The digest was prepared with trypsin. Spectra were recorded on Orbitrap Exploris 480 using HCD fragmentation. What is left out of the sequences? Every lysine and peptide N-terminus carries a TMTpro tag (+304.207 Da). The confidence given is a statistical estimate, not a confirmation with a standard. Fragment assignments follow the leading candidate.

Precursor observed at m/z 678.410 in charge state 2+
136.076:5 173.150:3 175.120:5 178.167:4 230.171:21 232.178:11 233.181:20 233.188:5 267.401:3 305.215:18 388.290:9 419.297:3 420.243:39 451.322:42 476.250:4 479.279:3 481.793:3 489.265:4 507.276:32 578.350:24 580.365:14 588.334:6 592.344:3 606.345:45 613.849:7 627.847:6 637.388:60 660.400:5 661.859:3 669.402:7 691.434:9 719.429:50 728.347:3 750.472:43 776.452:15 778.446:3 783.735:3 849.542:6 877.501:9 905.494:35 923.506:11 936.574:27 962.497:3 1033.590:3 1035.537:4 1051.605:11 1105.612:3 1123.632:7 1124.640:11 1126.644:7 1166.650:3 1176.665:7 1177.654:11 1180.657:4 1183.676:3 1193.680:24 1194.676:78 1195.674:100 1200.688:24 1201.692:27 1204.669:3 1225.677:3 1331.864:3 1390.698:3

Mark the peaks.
[(305.215, "intact tag"), (420.243, "b1"), (451.322, "y1"), (479.279, "a2"), (489.265, "b2-H2O"), (507.276, "b2"), (578.350, "a3"), (580.365, "y2"), (588.334, "b3-H2O"), (606.345, "b3"), (637.388, "y3"), (669.402, "precursor-H2O(2+)"), (691.434, "a4"), (719.429, "b4"), (750.472, "y4"), (776.452, "b5"), (849.542, "y5"), (877.501, "a6"), (905.494, "b6"), (936.574, "y6")]

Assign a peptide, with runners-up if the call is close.
* DSVLGEK [0.99]

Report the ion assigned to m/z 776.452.
m/z 776.452: b5, the first 5 residues (DSVLG), charge 1+.

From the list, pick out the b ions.
b1, b2, b3, b4, b5 and b6.